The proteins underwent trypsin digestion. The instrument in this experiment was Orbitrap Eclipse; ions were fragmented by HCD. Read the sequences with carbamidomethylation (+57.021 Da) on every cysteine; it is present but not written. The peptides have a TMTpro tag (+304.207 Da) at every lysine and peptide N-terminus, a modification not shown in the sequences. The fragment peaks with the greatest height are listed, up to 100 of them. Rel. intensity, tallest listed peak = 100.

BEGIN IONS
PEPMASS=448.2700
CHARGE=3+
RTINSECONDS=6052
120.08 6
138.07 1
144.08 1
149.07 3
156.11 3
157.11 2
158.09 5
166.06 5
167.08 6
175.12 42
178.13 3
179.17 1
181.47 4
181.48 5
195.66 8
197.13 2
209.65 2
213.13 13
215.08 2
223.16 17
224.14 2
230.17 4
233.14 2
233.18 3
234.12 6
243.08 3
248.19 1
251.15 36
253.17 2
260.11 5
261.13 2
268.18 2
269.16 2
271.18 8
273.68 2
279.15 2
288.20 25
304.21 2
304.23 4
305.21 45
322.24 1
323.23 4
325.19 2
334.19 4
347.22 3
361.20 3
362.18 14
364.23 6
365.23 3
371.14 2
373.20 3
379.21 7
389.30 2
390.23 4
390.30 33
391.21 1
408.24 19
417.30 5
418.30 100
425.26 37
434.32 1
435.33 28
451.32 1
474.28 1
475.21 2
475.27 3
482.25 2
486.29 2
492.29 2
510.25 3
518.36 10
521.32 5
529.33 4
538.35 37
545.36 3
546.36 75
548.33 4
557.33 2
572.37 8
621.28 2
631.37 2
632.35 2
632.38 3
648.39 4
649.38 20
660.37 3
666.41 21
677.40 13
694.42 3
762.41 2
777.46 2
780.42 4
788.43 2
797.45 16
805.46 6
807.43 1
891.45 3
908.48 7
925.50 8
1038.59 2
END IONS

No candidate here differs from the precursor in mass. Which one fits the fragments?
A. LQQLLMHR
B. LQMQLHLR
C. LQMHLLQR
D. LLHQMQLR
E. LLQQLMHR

B, sequence LQMQLHLR. Matching b and y ions: 5 for A, 12 for B, 7 for C, 4 for D and 3 for E.

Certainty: near certain, 99%
Assigned peaks:
157.11: y1-H2O
158.09: y1-NH3
175.12: y1
213.13: y3(2+)
223.16: LH-CO internal
251.15: LH internal
260.11: QM internal
271.18: y2-NH3
288.20: y2
305.21: tag ion
325.19: y5-NH3(2+)
364.23: LHL internal
379.21: QLH internal
390.30: a1
408.24: y3-NH3
418.30: b1
425.26: y3
492.29: QLHL internal
510.25: MQLH internal
518.36: a2
521.32: y4-NH3
529.33: b2-NH3
538.35: y4
546.36: b2
649.38: y5-NH3
660.37: b3-NH3
666.41: y5
677.40: b3
777.46: a4
780.42: y6-NH3
788.43: b4-NH3
797.45: y6
805.46: b4
908.48: y7-NH3
925.50: y7